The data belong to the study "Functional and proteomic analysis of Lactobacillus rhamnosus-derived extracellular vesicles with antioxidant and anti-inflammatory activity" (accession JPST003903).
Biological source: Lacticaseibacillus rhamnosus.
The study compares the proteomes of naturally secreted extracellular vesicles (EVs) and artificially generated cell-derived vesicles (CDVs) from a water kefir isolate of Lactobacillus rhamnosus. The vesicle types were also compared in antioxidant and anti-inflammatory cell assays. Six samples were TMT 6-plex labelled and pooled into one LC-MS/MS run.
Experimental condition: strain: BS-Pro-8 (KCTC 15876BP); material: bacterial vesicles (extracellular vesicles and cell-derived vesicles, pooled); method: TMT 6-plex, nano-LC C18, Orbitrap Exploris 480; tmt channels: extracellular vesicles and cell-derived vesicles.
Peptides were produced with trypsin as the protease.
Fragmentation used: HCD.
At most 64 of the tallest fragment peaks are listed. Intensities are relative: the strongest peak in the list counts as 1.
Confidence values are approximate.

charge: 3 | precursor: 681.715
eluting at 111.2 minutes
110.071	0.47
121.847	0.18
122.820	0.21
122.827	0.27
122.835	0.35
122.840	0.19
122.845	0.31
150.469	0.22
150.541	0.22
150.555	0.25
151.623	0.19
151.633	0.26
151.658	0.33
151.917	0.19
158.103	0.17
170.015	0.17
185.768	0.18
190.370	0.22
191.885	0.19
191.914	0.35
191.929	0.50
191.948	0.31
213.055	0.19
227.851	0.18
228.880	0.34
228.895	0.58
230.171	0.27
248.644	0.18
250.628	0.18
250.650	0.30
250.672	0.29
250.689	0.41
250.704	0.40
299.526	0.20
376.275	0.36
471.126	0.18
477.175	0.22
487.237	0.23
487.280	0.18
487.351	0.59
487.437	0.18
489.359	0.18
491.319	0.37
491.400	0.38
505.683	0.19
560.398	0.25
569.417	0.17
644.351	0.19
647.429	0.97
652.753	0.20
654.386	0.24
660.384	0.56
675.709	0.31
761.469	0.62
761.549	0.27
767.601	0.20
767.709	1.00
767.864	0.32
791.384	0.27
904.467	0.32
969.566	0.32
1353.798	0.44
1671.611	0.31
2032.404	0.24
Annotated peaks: [(376.275, "y1"), (489.359, "y2"), (560.398, "y3"), (647.429, "y4"), (969.566, "y7"), (791.384, "b5"), (904.467, "b6"), (660.384, "precursor-CH4SO 3+"), (675.709, "precursor-H2O 3+"), (110.071, "imm H"), (230.171, "tag ion")]
Sequence: (+229.16)-GM(+15.99)IDELVANAHSALK(+229.16) (99%)
PTMs: a TMT 6/10/11-plex tag on the N-terminus, oxidation on M2 and a TMT 6/10/11-plex tag on K15 | Formula: C83[13C]8H153N21[15N]2O27S | Intensity explained: 22% | Bonds covered: 7 of 14 | Neutral mass: 2042.123 Da | Stretches of unproven order: G1-E5, V7-A8, N9-H11